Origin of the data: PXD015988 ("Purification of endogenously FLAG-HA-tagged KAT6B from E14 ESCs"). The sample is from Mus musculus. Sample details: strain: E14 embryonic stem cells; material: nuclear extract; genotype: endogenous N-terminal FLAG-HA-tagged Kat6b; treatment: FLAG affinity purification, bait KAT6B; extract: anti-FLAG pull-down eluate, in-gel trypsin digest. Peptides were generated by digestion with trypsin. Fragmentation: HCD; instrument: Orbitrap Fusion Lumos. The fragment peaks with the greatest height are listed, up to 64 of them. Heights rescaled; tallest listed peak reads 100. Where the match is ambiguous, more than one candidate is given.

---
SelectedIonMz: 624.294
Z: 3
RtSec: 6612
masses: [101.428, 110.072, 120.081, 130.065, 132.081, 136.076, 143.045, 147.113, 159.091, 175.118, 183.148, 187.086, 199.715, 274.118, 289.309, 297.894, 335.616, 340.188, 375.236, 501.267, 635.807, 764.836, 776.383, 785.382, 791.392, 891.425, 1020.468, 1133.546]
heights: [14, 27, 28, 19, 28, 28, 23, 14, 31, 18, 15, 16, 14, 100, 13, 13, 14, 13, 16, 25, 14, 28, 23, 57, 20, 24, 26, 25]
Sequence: DWALDHLEDSGAWVTR
P(correct): 0.90
Other contenders: none
Elemental formula: C83H119N23O27 | Bonds covered: 7 of 15 | Protein match: Actin-related protein 5 (Actr5, Q80US4) | Position in protein: 540-555 | Neutral mass: 1869.860 Da | Order not shown by the fragments: D1-W2, A3-D5, D9-W13, V14-T15
Assigned peaks:
274.118 a2
785.382 y14++
159.091 imm. W
110.072 imm. H
1020.468 y9
1133.546 y10
891.425 y8
776.383 y14-H2O++
175.118 y1
375.236 y3
635.807 y11++